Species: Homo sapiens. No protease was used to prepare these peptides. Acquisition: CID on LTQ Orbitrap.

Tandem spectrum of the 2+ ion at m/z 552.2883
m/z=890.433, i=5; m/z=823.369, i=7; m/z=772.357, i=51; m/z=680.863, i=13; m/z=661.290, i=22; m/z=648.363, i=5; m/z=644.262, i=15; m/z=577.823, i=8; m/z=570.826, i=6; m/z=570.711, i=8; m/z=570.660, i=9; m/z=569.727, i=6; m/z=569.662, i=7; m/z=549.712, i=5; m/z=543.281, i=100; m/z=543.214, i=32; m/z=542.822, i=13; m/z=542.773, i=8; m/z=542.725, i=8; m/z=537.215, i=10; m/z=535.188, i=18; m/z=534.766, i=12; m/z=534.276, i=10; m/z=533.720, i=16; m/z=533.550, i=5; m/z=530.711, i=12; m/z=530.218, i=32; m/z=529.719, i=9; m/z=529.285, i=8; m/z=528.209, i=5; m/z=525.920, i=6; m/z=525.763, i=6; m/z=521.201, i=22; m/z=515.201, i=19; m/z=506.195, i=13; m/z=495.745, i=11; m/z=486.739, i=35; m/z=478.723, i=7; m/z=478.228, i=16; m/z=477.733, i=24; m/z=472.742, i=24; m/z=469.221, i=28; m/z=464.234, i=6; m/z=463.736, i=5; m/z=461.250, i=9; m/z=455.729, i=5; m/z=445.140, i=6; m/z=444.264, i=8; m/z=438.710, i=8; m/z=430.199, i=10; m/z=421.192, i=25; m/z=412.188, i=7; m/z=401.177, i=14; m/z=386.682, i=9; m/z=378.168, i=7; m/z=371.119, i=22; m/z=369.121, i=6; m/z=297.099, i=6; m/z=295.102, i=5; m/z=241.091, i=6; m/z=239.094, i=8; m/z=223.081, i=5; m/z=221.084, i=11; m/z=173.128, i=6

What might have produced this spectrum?
REDENKSIL
Confidence: near certain

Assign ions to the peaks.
[(401.177, "b_3"), (530.218, "b_4"), (644.262, "b_5"), (772.357, "b_6"), (386.682, "b_6++"), (430.199, "b_7++"), (486.739, "b_8++"), (378.168, "b_6-NH3++"), (421.192, "b_7-H2O++"), (477.733, "b_8-H2O++"), (478.228, "b_8-NH3++"), (543.281, "precursor-H2O++")]

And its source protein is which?
Transmembrane protein 106A (TMEM106A, Q96A25), residues 12 to 20.